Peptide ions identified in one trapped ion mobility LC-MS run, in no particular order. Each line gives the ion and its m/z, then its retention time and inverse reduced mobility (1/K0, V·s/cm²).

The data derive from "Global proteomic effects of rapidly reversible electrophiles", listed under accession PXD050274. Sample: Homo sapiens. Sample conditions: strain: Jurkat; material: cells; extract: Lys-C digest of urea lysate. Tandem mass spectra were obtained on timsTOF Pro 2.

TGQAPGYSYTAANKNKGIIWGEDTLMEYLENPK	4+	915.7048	43.4	1.112
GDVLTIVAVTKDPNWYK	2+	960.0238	39.2	1.224
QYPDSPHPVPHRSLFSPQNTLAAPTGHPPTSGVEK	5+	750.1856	27.0	1.034
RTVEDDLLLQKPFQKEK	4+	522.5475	28.0	0.793
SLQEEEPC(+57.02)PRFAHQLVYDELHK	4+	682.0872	31.2	0.901
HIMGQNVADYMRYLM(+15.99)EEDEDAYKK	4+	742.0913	36.5	0.954
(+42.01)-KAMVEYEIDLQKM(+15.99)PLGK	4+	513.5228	39.5	0.790
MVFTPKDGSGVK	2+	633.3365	22.0	0.959
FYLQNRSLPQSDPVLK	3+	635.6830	30.9	0.836
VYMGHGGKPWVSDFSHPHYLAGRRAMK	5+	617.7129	25.0	0.907
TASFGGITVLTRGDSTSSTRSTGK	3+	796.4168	28.6	1.044
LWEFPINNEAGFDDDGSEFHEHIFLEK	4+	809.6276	43.2	1.009
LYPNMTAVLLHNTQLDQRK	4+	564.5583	35.5	0.838
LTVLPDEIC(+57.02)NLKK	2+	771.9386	32.0	1.056
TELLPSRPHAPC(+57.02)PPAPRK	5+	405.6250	22.0	0.754
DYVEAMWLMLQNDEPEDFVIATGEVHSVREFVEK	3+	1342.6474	54.4	1.262
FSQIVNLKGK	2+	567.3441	24.7	0.927
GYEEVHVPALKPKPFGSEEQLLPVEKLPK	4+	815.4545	34.4	1.094
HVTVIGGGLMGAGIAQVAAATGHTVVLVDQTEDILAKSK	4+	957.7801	50.6	1.220
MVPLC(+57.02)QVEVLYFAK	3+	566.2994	45.4	0.829
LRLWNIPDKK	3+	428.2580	27.8	0.737
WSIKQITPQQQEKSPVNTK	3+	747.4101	26.6	0.914
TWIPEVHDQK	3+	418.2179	26.0	0.748
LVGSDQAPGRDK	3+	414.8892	14.8	0.720
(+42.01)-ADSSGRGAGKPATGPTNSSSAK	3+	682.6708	13.7	0.880
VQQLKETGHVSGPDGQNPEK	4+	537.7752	17.3	0.845
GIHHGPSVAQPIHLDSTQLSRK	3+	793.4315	22.9	1.018
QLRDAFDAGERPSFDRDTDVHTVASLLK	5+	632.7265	34.4	0.948
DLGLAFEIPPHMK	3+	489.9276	39.1	0.760
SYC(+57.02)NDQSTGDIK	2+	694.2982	17.4	0.948
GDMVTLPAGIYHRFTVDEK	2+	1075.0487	35.9	1.201
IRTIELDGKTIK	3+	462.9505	24.1	0.766
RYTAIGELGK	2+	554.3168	22.7	0.898
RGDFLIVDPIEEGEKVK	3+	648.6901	33.8	0.957
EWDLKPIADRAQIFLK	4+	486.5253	40.5	0.836
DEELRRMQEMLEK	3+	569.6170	25.7	0.827
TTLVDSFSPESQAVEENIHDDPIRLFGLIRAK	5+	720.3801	46.2	0.928
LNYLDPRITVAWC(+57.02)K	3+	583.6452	37.9	0.800
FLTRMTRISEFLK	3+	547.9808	33.3	0.854
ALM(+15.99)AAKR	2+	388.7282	19.8	0.760
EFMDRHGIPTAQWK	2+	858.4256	27.9	1.071
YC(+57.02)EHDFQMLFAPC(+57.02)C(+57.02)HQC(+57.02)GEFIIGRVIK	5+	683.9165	40.3	0.948
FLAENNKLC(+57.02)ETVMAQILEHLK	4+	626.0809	47.8	0.895
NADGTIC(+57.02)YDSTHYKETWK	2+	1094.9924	25.0	1.212
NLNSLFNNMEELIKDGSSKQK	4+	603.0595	44.1	0.846
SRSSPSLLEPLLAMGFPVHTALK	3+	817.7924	45.9	1.089
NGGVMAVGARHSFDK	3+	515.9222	23.3	0.808
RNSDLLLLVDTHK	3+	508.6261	30.9	0.822
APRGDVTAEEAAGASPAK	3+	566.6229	18.4	0.883
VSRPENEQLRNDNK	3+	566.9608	13.5	0.805
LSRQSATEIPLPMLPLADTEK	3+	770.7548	41.4	0.931
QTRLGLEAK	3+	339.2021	18.5	0.724
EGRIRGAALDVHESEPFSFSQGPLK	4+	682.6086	31.7	0.952
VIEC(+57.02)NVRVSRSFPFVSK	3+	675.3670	30.9	0.948
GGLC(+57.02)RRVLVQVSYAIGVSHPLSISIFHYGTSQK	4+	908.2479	41.2	1.096
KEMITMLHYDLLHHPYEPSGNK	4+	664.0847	31.1	0.943
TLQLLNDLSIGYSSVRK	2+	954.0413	40.5	1.200
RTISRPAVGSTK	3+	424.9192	14.1	0.737
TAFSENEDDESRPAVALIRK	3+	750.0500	26.6	1.015
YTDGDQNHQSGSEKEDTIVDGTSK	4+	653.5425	17.5	0.918